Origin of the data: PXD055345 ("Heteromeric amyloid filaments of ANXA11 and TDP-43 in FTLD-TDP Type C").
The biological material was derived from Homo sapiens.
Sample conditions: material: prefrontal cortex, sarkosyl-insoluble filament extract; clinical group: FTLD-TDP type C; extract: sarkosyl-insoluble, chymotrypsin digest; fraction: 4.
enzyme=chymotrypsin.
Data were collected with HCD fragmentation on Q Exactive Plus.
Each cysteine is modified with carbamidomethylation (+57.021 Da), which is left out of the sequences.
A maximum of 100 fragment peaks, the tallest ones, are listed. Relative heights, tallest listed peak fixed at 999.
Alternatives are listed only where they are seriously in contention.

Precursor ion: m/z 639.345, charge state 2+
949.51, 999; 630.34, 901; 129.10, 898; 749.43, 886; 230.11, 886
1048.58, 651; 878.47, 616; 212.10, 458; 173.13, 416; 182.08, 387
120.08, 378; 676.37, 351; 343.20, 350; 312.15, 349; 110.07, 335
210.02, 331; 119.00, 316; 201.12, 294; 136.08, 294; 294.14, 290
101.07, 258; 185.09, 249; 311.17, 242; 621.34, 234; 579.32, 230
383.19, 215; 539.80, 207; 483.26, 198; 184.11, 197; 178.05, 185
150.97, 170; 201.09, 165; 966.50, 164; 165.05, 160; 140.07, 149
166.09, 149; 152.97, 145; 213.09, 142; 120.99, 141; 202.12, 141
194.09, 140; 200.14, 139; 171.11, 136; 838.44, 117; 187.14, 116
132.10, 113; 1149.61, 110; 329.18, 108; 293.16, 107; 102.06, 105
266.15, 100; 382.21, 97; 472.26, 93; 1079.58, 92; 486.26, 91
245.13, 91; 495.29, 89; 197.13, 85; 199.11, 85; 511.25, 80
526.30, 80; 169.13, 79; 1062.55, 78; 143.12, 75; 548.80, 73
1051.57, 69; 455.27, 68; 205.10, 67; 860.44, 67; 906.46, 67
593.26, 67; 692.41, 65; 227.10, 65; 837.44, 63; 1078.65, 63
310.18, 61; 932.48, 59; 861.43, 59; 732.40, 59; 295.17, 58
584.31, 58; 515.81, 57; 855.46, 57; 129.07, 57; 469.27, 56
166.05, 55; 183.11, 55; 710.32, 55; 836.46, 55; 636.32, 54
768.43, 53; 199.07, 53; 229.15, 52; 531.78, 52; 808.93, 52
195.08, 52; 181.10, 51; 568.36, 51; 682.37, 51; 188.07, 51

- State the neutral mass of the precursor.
  From (m/z − 1.00728) × 2 we get 1276.675 Da.

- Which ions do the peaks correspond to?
  y1 +Y (182.08), y2 +L (295.17), y4 +RQ (579.32), y5 +L (692.41), y6 +G (749.43), y7 +E (878.47), y8 +A (949.51), y9 +V (1048.58), b2 +QT (230.11), b3 +V (329.18), b8 (855.46), b10^2 +QL (548.80), y6-NH3 (732.40), y8-NH3 (932.48), b2-H2O (212.10), b2-NH3 (213.09), b3-H2O (311.17), b3-NH3 (312.15), b4-H2O (382.21), b4-NH3 (383.19), b5-H2O (511.25), b8-NH3 (838.44), b9-NH3 (966.50), b9-H2O^2 (483.26), b10-NH3 (1079.58), b10-H2O^2 (539.80), a1 (101.07), a2 (202.12), precursor-H2O^2 (630.34), internal VA-CO (143.12), internal VA (171.11), internal TV-CO (173.13), internal TV-H2O (183.11), internal AE (201.09), internal TV (201.12), internal GLRQ (455.27), imm E (102.06), imm Y (136.08)

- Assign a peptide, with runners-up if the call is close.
  * QTVAEGLRQLY | 0.99